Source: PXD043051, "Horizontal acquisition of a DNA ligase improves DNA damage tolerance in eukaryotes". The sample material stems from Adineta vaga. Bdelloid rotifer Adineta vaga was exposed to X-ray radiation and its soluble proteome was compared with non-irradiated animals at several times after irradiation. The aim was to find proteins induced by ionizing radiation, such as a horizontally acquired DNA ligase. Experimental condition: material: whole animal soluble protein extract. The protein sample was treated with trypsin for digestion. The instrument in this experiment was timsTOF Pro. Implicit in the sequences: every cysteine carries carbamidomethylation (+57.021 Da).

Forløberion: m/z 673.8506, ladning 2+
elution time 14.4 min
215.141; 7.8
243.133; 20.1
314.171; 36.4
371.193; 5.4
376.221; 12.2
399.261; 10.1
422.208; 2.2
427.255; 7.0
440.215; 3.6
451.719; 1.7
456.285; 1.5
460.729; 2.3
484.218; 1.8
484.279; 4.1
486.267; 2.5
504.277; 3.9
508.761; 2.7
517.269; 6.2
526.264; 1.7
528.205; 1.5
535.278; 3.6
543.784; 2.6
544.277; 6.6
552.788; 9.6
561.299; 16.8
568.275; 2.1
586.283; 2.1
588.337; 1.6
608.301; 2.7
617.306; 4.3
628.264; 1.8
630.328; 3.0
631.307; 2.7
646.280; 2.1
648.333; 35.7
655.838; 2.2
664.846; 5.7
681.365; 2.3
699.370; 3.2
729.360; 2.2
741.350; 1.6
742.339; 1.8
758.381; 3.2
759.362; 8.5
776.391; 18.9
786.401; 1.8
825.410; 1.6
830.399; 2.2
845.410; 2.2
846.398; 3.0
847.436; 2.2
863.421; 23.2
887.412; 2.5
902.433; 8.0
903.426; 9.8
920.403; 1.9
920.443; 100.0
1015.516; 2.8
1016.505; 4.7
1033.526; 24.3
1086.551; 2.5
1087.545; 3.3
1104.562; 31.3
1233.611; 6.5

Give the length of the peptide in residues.
13 residues long.

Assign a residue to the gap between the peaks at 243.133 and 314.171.
The distance between the peaks is 71.038, which fits the residue mass of alanine (A), 71.037.

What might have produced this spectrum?
1. IEALGSQSGQTQK | 0.99

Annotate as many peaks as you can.
y(9)	920.44
b(3)	314.17
y(6)	648.33
y(11)	1104.56
y(10)	1033.53
y(8)	863.42
b(2)	243.13
y(7)	776.39
y(5)	561.30
y(3)	376.22
a(4)	399.26
y(9)-NH3	903.43
y(11)++	552.79
y(7)-NH3	759.36
y(9)-H2O	902.43
a(2)	215.14
b(4)	427.26
y(5)-NH3	544.28
y(12)	1233.61
y(10)++	517.27
precursor-H2O++	664.85
internal EALG	371.19
y(10)-NH3	1016.51
y(12)++	617.31
b(5)	484.28
y(4)	504.28
y(11)-NH3	1087.55
b(7)	699.37
y(7)-H2O	758.38
y(6)-H2O	630.33
y(8)-NH3	846.40
y(10)-H2O	1015.52
y(10)-NH3++	508.76
y(6)-NH3	631.31
y(12)-H2O++	608.30
y(11)-H2O++	543.78
y(11)-H2O	1086.55
y(4)-H2O	486.27
y(9)++	460.73
b(7)-H2O	681.37
y(8)-H2O	845.41
b(8)	786.40
y(9)-H2O++	451.72
b(9)-H2O	825.41
a(5)	456.29

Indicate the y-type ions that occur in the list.
y3, y4, y5, y6, y7, y8, y9, y10, y11 and y12.